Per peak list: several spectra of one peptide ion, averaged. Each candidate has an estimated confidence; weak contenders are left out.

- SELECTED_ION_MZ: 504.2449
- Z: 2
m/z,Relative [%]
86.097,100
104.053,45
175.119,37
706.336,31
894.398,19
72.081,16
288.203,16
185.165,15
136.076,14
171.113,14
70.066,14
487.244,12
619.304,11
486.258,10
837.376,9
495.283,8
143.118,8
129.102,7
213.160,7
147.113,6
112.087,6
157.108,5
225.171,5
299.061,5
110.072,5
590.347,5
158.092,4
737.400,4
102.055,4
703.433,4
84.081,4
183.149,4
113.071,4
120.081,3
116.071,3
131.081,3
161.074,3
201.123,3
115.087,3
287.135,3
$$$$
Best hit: LGMSDSEIR
Confidence: 0.99
Modified residues: none
Formula: C40H70N12O16S
Calculated monoisotopic mass: 1006.4753 Da
Backbone bonds with an ion: 6 of 8
Organism: Escherichia coli
Annotated peaks: 86.10 is L/I immonium, 102.06 is E immonium, 104.05 is M immonium, 112.09 is R-17 immonium, 143.12 is a2, 157.11 is y1-18, 158.09 is y1-17, 171.11 is b2, 175.12 is y1, 288.20 is y2, 619.30 is y5, 706.34 is y6, 837.38 is y7, 894.40 is y8

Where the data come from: Sampled organism(s): Escherichia coli. Fragmentation used: HCD.